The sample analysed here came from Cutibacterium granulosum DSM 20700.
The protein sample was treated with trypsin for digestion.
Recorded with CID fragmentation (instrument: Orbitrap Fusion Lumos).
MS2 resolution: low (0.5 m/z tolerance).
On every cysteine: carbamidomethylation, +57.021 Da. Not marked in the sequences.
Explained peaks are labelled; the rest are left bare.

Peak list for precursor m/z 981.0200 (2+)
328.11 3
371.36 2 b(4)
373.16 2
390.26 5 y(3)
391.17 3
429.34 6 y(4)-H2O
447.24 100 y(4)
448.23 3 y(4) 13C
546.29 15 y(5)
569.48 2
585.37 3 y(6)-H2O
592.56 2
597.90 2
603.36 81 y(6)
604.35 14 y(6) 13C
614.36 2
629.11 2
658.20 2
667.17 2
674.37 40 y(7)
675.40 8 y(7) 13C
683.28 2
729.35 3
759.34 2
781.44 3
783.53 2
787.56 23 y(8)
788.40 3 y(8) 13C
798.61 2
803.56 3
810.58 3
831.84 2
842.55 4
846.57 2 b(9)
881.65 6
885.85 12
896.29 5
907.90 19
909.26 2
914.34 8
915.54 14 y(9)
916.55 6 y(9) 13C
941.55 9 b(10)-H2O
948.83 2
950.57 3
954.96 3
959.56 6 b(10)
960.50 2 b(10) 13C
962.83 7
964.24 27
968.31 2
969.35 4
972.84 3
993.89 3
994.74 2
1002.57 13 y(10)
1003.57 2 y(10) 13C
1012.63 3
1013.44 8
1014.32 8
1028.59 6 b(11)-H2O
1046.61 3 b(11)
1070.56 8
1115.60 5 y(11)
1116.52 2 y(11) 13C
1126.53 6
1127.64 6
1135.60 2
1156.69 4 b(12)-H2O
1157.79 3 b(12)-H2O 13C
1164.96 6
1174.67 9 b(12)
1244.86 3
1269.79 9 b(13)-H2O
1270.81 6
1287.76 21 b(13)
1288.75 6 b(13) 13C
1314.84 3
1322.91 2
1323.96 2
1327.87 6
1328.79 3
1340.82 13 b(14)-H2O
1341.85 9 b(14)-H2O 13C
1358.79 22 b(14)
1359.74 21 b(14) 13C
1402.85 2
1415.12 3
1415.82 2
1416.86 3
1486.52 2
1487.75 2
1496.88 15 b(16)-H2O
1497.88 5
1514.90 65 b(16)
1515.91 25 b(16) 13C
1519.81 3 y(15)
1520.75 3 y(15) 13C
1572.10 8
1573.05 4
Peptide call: SIVAASTSELSQIAGVGSQR - 99%
PTMs: none
Molecular formula: C81H141N25O31
Precursor mass error: +1.5 ppm
Share of listed intensity explained: 70%
Bonds covered: 11 of 19
Stretches of unproven order: S1-A4, S6-E9, S18-R20